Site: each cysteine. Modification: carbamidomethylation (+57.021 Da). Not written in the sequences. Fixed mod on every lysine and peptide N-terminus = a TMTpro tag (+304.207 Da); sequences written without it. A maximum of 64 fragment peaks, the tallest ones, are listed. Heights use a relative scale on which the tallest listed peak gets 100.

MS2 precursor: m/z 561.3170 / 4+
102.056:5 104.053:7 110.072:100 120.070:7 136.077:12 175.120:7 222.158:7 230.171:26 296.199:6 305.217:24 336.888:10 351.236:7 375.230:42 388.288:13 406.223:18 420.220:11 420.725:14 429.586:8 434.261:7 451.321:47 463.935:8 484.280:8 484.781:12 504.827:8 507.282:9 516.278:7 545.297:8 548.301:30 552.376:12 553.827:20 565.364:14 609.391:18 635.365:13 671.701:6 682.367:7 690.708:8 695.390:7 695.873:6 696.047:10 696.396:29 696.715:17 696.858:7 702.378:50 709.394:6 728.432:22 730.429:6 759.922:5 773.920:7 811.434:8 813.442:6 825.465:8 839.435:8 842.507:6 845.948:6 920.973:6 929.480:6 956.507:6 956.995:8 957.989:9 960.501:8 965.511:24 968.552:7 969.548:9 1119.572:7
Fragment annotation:
m/z 451.321: y1
m/z 552.376: y2
m/z 609.391: y3
m/z 825.465: y5
m/z 956.507: y6
m/z 1119.572: y7
m/z 504.827: b3++
m/z 336.888: b3+++
m/z 375.230: b4+++
m/z 429.586: b5+++
m/z 709.394: b6++
m/z 773.920: b7++
m/z 516.278: b7+++
m/z 845.948: b9++
m/z 553.827: b4-NH3++
m/z 635.365: b5-NH3++
m/z 102.056: imm(E)
m/z 104.053: imm(M)
m/z 136.077: imm(Y)
m/z 305.217: intact tag
First choice: RKDDYMESGTK, probability 99%
Modifications: only the fixed ones; Formula: C78[13C]21H163N19[15N]6O30S; Share of listed intensity explained: 31%; Protein match: Leucine-rich repeat transmembrane protein FLRT1 (Flrt1, Q6RKD8); Position in protein: 596-606; Species: Mus musculus; Measured neutral mass: 2241.239 Da

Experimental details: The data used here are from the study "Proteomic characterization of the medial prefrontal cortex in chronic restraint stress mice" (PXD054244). The biological source of the sample is Mus musculus. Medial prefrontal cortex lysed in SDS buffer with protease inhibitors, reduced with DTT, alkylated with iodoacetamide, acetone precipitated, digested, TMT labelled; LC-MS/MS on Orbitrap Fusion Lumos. Conditions of this sample: material: medial prefrontal cortex. Proteolytic enzyme: trypsin. MS instrument: Orbitrap Fusion Lumos.